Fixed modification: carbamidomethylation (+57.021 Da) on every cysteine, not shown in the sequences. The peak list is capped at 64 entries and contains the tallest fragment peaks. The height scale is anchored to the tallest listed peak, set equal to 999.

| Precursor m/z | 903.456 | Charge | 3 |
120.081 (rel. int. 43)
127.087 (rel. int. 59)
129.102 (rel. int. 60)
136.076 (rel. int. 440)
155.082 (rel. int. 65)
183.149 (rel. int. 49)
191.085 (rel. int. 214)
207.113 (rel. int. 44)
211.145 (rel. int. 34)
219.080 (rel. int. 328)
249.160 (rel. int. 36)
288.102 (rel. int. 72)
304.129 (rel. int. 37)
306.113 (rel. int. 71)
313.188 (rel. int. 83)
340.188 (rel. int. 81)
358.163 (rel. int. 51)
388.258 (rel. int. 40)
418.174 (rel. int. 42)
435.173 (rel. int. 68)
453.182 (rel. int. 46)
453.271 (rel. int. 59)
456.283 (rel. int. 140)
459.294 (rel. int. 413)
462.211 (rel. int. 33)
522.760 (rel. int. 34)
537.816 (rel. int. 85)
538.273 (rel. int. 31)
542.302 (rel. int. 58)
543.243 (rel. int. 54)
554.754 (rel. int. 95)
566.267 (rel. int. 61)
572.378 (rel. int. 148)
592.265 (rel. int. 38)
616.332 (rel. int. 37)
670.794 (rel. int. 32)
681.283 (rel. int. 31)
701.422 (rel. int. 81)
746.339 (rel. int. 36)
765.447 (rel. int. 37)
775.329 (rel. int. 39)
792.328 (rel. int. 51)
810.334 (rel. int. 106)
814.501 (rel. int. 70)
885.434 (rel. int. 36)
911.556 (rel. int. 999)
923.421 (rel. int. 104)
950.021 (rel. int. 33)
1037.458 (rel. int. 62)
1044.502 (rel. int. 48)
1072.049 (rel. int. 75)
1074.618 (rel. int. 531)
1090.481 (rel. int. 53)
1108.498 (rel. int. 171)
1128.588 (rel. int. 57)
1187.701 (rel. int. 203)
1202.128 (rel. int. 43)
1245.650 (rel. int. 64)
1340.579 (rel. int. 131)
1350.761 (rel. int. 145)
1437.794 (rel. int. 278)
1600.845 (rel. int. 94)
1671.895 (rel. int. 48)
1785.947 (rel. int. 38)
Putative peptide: M(ox)ASFIDEINAYSYLYPLELPSKK [99%]
Mods: oxidation on M1 | Elemental formula: C126H190N26O38S | Calculated monoisotopic mass: 2707.3455 Da | Backbone bonds with an ion: 18 of 22 | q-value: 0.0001 | Protein: PsbP domain-containing protein 5 (KIW84_050957, A0A9D5AFB2) | Location: 267-289 | Taxon: Pisum sativum | Observed mass: 2707.346 Da | Stretches of unproven order: M1-A2, P20-K23
Matched peaks:
* 459.294 = y4
* 572.378 = y5
* 701.422 = y6
* 814.501 = y7
* 911.556 = y8
* 456.283 = y8^2
* 1074.618 = y9
* 537.816 = y9^2
* 1187.701 = y10
* 1350.761 = y11
* 1437.794 = y12
* 1600.845 = y13
* 1671.895 = y14
* 1785.947 = y15
* 950.021 = y16^2
* 1072.049 = y18^2
* 1128.588 = y19^2
* 1202.128 = y20^2
* 1245.650 = y21^2
* 219.080 = b2
* 306.113 = b3
* 453.182 = b4
* 566.267 = b5
* 681.283 = b6
* 810.334 = b7
* 923.421 = b8
* 1037.458 = b9
* 1108.498 = b10
* 129.102 = y1-18
* 155.082 = b2-64
* 288.102 = b3-18
* 435.173 = b4-18
* 746.339 = b7-64
* 792.328 = b7-18
* 1044.502 = b10-64
* 1090.481 = b10-18
* 1340.579 = b12-18
* 191.085 = a2
* 538.273 = a5
* 183.149 = internal PL-28
* 211.145 = internal PL
* 313.188 = internal PSK
* 340.188 = internal PLE
* 358.163 = internal IDE
* 453.271 = internal PLEL
* 120.081 = imm(F)
* 136.076 = imm(Y)

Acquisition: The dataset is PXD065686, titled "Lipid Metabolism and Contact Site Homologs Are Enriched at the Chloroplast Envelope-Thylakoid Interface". Origin (species): Lathyrus oleraceus. Sample conditions: material: chloroplast membrane fraction; extract: sucrose gradient membrane fraction, in-gel tryptic digest. The proteins underwent trypsin digestion. Measurements were performed with Orbitrap Eclipse as the instrument.